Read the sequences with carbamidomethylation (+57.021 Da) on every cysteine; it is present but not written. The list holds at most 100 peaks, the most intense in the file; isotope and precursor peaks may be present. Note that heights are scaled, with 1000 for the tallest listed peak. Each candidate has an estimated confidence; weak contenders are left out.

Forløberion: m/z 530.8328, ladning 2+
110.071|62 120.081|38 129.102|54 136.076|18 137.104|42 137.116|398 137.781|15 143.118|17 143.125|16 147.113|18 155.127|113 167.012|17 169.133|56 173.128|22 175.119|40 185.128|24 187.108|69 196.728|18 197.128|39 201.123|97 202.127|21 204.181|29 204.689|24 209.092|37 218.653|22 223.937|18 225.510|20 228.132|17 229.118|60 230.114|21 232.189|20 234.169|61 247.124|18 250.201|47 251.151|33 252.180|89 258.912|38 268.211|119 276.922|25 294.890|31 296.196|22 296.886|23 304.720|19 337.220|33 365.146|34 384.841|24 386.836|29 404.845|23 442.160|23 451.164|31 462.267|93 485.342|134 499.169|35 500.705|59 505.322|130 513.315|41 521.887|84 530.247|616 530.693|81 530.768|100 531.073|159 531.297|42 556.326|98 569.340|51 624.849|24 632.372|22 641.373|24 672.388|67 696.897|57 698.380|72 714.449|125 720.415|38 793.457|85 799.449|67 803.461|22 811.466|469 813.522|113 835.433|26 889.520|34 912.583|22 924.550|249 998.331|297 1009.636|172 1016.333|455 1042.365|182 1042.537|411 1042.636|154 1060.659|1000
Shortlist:
  K[+8.0142]LLEATELK[+8.0142] | 0.99
Chemical formula: C35[13C]12H85N7[15N]4O15
Monoisotopic mass: 1059.6511 Da
Precursor mass error: -0.0 ppm
Share of listed intensity explained: 33%
Bonds covered: 6 of 8
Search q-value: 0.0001
Precursor neutral mass: 1059.651 Da
Order taken from the database: A5-E7
Annotation: precursor = 1060.659 | y7 = 811.466 | y1-H2O = 137.116 | y8 = 924.550 | y2 = 268.211 | y1 = 155.127 | b7 = 793.457 | y6 = 698.380 | y5 = 569.340 | b2 = 250.201 | b8-NH3 = 889.520 | b2-H2O = 232.189

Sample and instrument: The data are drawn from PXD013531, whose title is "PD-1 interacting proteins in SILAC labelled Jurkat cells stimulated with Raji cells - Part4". Derived from Homo sapiens. Recorded for this sample: strain: Jurkat T cells with heavy-labelled Raji B cells; material: PD-1-OST affinity-purified complexes from cell lysate; extract: Strep-Tactin affinity purification. Enzyme used for proteolysis: trypsin. The data come from Orbitrap Fusion Lumos. Where isotope peaks gave a fragment's charge, it was converted to its singly charged m/z.